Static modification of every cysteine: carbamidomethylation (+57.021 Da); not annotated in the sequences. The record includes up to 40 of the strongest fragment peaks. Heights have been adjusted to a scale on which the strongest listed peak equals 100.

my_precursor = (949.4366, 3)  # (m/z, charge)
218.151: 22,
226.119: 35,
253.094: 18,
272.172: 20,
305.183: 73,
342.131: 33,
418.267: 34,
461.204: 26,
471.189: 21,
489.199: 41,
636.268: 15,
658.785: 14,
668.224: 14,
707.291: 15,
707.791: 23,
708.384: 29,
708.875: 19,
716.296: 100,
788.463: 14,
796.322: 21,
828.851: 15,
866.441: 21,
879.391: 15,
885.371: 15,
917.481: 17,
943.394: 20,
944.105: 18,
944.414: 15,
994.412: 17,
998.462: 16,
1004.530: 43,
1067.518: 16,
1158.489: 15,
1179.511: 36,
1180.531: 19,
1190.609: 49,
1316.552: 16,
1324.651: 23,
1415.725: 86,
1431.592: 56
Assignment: (pyro)-QETFFKDDANHDPQWSEEQIISAK
ID confidence: 99%
Mods: cyclisation to pyroglutamate on the N-terminus
Chemical formula: C126H180N32O44
Monoisotopic mass: 2845.2831 Da
Error: +1.7 ppm
Matched intensity: 75%
Backbone bonds with an ion: 15 of 23
Precursor neutral mass: 2845.288 Da
Order taken from the database: Q1-T3, K6-D7, A9-N10, P13-Q14, S16-E17, E18-Q19, A23-K24
Ion assignments:
b12^2 716.296
y12 1415.725
y3 305.183
b12 1431.592
y10 1190.609
y9 1004.530
b4 489.199
b10 1179.511
int. PQ 226.119
y4 418.267
b3 342.131
a4 461.204
b12-17^2 707.791
y2 218.151
b4-18 471.189
int. HD 253.094
b8 994.412
b11 1316.552
b14^2 828.851
b5 636.268
b19^2 1158.489
b12-18^2 707.291
b7 879.391
b11^2 658.785
y7 788.463

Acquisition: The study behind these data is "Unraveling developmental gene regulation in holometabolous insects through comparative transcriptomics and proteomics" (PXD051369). organism=Bombyx mori. Sample conditions: material: whole animal; time: pupa, day 3 post-pupation; stage: pupa. Digestion of the proteins employed trypsin. The spectra come from Orbitrap Exploris 480, and fragmentation was by HCD.